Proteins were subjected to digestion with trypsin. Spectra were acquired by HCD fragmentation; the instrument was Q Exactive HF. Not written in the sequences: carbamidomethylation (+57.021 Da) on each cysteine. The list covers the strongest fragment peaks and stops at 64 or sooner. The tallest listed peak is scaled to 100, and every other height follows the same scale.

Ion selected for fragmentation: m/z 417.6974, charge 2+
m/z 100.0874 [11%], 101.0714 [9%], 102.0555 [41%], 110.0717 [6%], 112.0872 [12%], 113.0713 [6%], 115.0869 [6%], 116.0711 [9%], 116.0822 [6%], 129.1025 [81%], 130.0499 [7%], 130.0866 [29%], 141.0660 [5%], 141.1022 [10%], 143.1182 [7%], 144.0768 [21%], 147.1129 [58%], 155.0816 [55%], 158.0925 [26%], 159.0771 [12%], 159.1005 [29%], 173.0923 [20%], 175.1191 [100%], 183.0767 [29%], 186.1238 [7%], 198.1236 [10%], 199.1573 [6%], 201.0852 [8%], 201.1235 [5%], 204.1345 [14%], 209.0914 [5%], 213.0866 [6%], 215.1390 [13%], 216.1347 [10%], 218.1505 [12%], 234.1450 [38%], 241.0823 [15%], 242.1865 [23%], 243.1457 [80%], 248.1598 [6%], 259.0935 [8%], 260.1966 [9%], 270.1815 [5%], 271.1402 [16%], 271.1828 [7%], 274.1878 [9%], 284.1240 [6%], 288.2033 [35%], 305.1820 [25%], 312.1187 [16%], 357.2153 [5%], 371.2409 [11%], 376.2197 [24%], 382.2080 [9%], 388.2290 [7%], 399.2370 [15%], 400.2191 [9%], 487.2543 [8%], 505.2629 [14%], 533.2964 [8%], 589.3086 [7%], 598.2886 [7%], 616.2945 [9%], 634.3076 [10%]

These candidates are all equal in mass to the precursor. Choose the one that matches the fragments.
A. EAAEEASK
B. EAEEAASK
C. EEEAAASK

Candidate B. b and y ions that find a matching peak: 5 for A, 7 for B and 5 for C.

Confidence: 0.90
Fragment matches: 129.1025 y1-H2O; 147.1129 y1; 102.0555 a1; 234.1450 y2; 183.0767 b2-H2O; 130.0866 y1-NH3; 305.1820 y3; 376.2197 y4; 173.0923 a2; 312.1187 b3-H2O; 505.2629 y5; 216.1347 y2-H2O; 634.3076 y6; 616.2945 y6-H2O; 487.2543 y5-H2O; 201.0852 b2